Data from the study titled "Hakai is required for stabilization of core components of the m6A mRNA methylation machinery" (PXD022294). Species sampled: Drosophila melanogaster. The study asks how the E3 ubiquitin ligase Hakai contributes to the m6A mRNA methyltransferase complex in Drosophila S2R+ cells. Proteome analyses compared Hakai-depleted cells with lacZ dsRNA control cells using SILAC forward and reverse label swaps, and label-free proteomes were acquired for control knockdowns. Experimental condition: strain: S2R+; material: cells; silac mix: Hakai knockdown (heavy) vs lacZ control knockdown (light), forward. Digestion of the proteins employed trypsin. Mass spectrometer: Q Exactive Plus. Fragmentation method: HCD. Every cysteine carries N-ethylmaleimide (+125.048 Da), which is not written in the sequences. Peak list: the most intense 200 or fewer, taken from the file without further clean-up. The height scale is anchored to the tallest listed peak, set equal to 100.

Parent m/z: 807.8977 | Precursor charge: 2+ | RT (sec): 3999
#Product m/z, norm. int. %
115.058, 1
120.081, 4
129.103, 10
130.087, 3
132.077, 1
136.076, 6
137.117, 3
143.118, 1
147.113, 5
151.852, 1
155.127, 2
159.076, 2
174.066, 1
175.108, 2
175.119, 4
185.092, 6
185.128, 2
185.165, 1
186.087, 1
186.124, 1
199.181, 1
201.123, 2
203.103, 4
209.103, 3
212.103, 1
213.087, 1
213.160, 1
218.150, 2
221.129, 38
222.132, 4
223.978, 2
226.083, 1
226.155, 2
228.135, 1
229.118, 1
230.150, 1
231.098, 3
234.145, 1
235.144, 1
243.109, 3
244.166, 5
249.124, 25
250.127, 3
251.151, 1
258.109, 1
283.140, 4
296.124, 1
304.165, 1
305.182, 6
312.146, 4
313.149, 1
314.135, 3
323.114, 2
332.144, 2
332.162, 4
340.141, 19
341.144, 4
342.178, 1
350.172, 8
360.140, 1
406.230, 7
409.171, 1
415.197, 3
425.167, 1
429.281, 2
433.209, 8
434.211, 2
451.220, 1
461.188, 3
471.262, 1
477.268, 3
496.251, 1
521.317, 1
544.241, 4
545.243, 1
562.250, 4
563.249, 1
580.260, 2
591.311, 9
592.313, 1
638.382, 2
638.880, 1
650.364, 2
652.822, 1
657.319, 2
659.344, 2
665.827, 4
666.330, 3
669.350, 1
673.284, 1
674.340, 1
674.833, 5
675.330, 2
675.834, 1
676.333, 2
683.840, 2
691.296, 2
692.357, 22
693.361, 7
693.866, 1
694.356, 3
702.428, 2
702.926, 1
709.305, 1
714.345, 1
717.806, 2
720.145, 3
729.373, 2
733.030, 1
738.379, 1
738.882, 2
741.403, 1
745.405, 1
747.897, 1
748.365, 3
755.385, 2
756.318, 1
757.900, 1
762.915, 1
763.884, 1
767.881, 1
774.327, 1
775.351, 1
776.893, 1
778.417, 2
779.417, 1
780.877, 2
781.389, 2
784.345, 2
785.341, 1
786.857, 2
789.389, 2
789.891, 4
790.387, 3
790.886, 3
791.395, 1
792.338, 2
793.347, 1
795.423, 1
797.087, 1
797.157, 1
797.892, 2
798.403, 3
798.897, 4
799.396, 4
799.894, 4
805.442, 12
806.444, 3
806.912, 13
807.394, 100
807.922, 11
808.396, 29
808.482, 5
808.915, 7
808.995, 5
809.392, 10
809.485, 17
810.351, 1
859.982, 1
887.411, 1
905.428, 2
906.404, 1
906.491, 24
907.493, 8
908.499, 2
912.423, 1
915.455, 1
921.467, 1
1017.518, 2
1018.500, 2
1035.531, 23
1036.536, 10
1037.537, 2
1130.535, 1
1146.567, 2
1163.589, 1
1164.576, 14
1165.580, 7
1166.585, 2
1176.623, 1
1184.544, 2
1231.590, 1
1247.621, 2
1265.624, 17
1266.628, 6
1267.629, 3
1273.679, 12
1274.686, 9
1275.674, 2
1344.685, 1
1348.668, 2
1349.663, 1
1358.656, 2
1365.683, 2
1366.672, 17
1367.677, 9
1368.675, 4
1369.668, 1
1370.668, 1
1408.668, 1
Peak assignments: y1 +K = 147.11, y2 +A = 218.15, y3 +S = 305.18, y4 +T = 406.23, y5 +A = 477.27, y6 +N = 591.31, y7 +T = 692.36, y8 +I = 805.44, y9 +T = 906.49, y10 +E = 1035.53, y11 +Q[+0.9840] = 1164.58, y12 +T = 1265.62, y13 +T = 1366.67, y13(2+) = 683.84, b2 +TF = 249.12, b3 +T = 350.17, b4 +T = 451.22, b5 +Q[+0.9840] = 580.26, b6 +E = 709.31, b7 +T = 810.35, y1-H2O = 129.10, y1-NH3 = 130.09, y2-NH3 = 201.12, y10-H2O = 1017.52, y10-NH3 = 1018.50, y11-H2O = 1146.57, y12-H2O = 1247.62, y13-H2O = 1348.67, y13-H2O(2+) = 674.83, y14-H2O(2+) = 748.37, b3-H2O = 332.16, b4-H2O = 433.21, b5-H2O = 562.25, b6-H2O = 691.30, b7-H2O = 792.34, b8-H2O = 905.43, b8-NH3 = 906.40, a2 = 221.13, precursor-H2O(2+) = 798.90, internal-SA = 159.08, internal-TT-CO = 175.11, internal-TT-H2O = 185.09, internal-NA = 186.09, internal-TT = 203.10, internal-TQ[+0.9840]-H2O = 213.09, internal-TQ[+0.9840] = 231.10, internal-TTQ[+0.9840]-H2O = 314.14, internal-TTQ[+0.9840] = 332.14, internal-TQ[+0.9840]E = 360.14, internal-TTQ[+0.9840]E = 461.19, imm(F) = 120.08, a2 isotope = 222.13, b2 isotope = 250.13, b4-H2O isotope = 434.21, b5-H2O isotope = 563.25, y6 isotope = 592.31, y13-H2O(2+) isotope = 675.33, y13-H2O(2+) 2nd isotope = 675.83, y13-H2O(2+) 3rd isotope = 676.33, y7 isotope = 693.36, b7-H2O isotope = 793.35, precursor-H2O(2+) isotope = 799.40, precursor-H2O(2+) 2nd isotope = 799.89, y8 isotope = 806.44, y9 isotope = 907.49, y9 2nd isotope = 908.50, y10 isotope = 1036.54, y10 2nd isotope = 1037.54, y11 isotope = 1165.58, y11 2nd isotope = 1166.59, y12 isotope = 1266.63, y12 2nd isotope = 1267.63, y13-H2O isotope = 1349.66, y13 isotope = 1367.68, y13 2nd isotope = 1368.68, y13 3rd isotope = 1369.67
Peptide call: TFTTQ[+0.9840]ETITNATSAK
Match probability: 99%
PTMs: deamidation on Q5 | Chemical formula: C68H111N17O28 | Calculated mass: 1613.7784 Da | Precursor mass error: +1.5 ppm | Intensity explained: 49% | Cleavages seen: 13 of 14 | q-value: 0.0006 | Source protein: Glucose-6-phosphate isomerase (Pgi, P52029) | Protein's organism: Drosophila melanogaster